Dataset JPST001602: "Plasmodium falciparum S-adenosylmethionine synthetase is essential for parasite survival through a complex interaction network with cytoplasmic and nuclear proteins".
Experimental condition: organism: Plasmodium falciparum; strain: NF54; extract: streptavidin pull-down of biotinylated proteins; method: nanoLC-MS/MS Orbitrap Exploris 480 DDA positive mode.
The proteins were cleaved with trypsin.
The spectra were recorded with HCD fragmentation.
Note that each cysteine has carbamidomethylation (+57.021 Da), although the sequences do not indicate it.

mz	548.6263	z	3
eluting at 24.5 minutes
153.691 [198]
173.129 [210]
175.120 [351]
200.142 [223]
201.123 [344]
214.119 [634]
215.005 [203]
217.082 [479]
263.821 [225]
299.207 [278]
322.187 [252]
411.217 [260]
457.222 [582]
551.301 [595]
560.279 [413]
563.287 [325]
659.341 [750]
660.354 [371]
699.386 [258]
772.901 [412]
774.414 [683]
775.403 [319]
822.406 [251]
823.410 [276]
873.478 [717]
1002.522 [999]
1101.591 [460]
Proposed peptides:
- VGGISEVEVNEIKDR (prob. 0.99)
PTMs: none | Chemical formula: C69H118N20O26 | Monoisotopic mass: 1642.8526 Da | Precursor error: +2.7 ppm | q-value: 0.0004
What each peak is: internal IS-CO 173.129, y1 175.120, internal IS 201.123, b3 214.119, internal SE 217.082, y9 2+ 551.301, y11 2+ 659.341, y14 2+ 772.901, y6 774.414, y7 873.478, y8 1002.522, y9 1101.591